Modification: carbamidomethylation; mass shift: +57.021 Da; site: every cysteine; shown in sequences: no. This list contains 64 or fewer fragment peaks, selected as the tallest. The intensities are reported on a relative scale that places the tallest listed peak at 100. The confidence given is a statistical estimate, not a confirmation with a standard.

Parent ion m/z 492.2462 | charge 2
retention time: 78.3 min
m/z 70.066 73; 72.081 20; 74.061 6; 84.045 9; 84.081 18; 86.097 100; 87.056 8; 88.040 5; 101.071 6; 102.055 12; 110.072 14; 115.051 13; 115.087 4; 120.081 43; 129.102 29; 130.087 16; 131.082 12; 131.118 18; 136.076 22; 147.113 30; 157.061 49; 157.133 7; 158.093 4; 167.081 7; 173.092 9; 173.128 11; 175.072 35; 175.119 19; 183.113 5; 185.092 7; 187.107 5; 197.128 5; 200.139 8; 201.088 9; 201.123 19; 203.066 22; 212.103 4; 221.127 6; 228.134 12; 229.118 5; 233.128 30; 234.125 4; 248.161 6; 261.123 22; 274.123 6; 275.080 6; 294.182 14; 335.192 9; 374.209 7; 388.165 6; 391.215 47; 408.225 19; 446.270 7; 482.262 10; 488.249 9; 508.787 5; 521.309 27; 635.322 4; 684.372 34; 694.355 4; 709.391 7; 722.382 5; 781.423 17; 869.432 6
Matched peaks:
70.066  Imm-P
84.081  Imm-K-NH3
86.097  Imm-L/I
87.056  Imm-N
88.040  Imm-D
120.081  Imm-F
129.102  y1-H2O
130.087  y1-NH3
136.076  Imm-Y
147.113  y1
175.072  a2
200.139  internal-LN-CO
203.066  b2
228.134  internal-LN
233.128  internal-PY-CO
261.123  internal-PY
294.182  y2
374.209  internal-PYL
391.215  y6^2
408.225  y3
488.249  internal-PYLN
521.309  y4
635.322  internal-PYLNF
684.372  y5
781.423  y6
Proposed sequence: SDPYLNFK
Confidence in the match: 0.99
Next best: none
Formula: C46H66N10O14
Theoretical neutral mass: 982.4760 Da
Error: +1.9 ppm
Explained intensity: 64%
Bond coverage: 6 of 7
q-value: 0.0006
Measured neutral mass: 982.478 Da
Order not shown by the fragments: S1-D2

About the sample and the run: The study covers Caenorhabditis elegans and Homo sapiens. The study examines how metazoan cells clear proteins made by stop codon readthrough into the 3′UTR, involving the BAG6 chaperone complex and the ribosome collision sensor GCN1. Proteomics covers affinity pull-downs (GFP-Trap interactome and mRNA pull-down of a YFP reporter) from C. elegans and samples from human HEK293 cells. Protease used: trypsin. Which instrument and fragmentation? Q Exactive HF and HCD.